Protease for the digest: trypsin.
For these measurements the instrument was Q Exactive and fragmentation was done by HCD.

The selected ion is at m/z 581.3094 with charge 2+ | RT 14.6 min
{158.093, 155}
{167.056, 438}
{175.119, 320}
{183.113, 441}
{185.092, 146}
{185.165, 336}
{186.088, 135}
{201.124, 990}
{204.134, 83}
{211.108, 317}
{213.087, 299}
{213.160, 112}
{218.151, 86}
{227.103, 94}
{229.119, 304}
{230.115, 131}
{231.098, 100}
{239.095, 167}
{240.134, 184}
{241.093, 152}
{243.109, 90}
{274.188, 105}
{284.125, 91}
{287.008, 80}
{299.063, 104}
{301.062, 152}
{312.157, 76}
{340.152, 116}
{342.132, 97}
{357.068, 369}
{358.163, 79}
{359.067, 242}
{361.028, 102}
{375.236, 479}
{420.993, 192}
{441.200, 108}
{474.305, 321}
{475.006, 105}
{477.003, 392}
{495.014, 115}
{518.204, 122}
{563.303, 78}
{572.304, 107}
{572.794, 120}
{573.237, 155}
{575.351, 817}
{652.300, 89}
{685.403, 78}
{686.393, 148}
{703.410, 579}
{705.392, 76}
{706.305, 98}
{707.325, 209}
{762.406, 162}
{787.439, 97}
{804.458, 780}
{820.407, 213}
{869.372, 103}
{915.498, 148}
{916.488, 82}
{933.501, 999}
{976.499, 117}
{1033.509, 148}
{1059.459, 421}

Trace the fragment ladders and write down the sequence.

With m/z 581.3094 and charge 2+, the precursor has a neutral mass of 1160.604 Da.

y ions, from the C-terminus, starting at water plus a proton (19.018):
y1 175.119: +156.101 = R
y2 274.188: +99.069 = V
y3 375.236: +101.048 = T
y4 474.305: +99.069 = V
y5 575.351: +101.046 = T
y6 703.410: +128.059 = Q
y7 804.458: +101.048 = T
y8 933.501: +129.043 = E
Delta mass, final y ion to intact peptide (MH+): 228.11 = possibly D + L/I, or E + V, or M + P (order not shown)

b ions, from the N-terminus, starting at a proton (1.007):
b2 229.119: +228.112 = possibly D + L/I, or E + V, or M + P (order not shown)
b3 358.163: +129.044 = E

Combined: [gap 228.112]ETQTVTVR. These steps give only the mass of each gap.

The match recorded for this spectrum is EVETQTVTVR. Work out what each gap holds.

Gap 228.112 -> EV (228.111)
Total: 1160.604 Da calculated, 1160.604 Da from the precursor.

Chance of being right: 99%
Peaks accounted for: y1-NH3 158.093; y1 175.119; a2 201.124; b2-H2O 211.108; int. ET-H2O 213.087; b2 229.119; int. TQ 230.115; int. ET 231.098; y2 274.188; b3-H2O 340.152; b3 358.163; y3 375.236; b4-H2O 441.200; y4 474.305; p-H2O^2 572.304; p-NH3^2 572.794; y5 575.351; y6-H2O 685.403; y6 703.410; y7-NH3 787.439; y7 804.458; y8-H2O 915.498; y8 933.501